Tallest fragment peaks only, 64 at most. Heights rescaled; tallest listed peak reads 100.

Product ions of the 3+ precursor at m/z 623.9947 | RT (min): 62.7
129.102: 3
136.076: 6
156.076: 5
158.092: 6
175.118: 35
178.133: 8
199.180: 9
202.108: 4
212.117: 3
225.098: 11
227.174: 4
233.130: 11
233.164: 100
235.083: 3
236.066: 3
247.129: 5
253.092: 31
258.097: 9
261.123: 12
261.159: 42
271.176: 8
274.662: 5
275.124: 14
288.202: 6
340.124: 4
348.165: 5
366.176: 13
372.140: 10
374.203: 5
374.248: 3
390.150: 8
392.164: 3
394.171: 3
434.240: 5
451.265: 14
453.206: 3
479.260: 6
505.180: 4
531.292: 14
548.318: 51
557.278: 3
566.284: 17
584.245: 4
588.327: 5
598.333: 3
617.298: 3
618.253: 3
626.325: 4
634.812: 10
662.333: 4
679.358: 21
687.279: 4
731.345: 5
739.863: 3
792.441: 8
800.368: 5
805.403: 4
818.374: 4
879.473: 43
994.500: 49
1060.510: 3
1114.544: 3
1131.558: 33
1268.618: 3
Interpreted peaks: 175.118 = y(1) +R, 288.202 = y(2) +L, 451.265 = y(3) +Y, 548.318 = y(4) +P, 274.662 = y(4)(2+), 679.358 = y(5) +M, 792.441 = y(6) +I, 879.473 = y(7) +S, 994.500 = y(8) +D, 1131.558 = y(9) +H, 566.284 = y(9)(2+), 1268.618 = y(10) +H, 634.812 = y(10)(2+), 805.403 = y(13)(2+) +LLD, 261.159 = b(2) +LF, 158.092 = y(1)-NH3, 271.176 = y(2)-NH3, 434.240 = y(3)-NH3, 531.292 = y(4)-NH3, 662.333 = y(5)-NH3, 557.278 = y(9)-H2O(2+), 739.863 = y(12)-H2O(2+), 1060.510 = b(9)-H2O, 233.164 = a(2), 199.180 = internal-LL-CO, 225.098 = internal-DH-CO, 227.174 = internal-LL, 233.130 = internal-PY-CO, 247.129 = internal-HH-CO, 253.092 = internal-DH, 261.123 = internal-PY, 275.124 = internal-HH, 340.124 = internal-HDS, 366.176 = internal-LDH, 390.150 = internal-DHH, 392.164 = internal-MPY, 453.206 = internal-HDSI, 479.260 = internal-LLDH, 505.180 = internal-DHHD, 136.076 = imm(Y)
Candidate: LFLLDHHDSIMPYLR
Est. probability: 98%
Mods: none | Molecular formula: C87H132N22O22S | Calculated mass: 1868.9607 Da | Precursor error: +0.8 ppm | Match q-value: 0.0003 | Neutral mass: 1868.962 Da | Order not fixed by the main ion series: L1-F2, L3-D5

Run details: Protein cleavage by trypsin. Ions fragmented via HCD.